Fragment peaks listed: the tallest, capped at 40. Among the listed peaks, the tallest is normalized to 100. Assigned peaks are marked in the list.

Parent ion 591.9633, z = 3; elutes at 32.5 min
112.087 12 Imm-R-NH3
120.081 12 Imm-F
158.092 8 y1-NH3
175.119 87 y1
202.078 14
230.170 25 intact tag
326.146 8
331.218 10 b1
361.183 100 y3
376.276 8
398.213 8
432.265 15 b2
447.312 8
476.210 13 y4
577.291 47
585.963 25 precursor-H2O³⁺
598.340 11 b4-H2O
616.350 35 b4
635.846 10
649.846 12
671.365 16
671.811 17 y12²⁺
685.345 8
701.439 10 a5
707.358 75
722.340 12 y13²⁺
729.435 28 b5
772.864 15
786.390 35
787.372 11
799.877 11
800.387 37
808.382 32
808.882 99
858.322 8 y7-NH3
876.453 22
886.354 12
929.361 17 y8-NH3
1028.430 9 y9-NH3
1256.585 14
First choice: (tmt)-TTPSIVAFTEDGER and a sodium ion in place of a proton (+21.982 Da), position not fixed by the fragments
Estimated probability: 90%
Not ruled out: none in contention
Precursor neutral mass: 1772.868 Da

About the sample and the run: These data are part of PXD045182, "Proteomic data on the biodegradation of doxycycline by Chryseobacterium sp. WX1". This one is from Chryseobacterium sp. P567. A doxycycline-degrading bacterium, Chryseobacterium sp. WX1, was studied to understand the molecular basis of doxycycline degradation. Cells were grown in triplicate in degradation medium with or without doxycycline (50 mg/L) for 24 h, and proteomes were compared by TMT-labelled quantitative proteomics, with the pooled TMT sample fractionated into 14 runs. Conditions of this sample: strain: WX1; material: cells; time: 24 h; medium: doxycycline degradation medium. Proteins were cut into peptides with trypsin. Measured on Orbitrap Exploris 480 (HCD).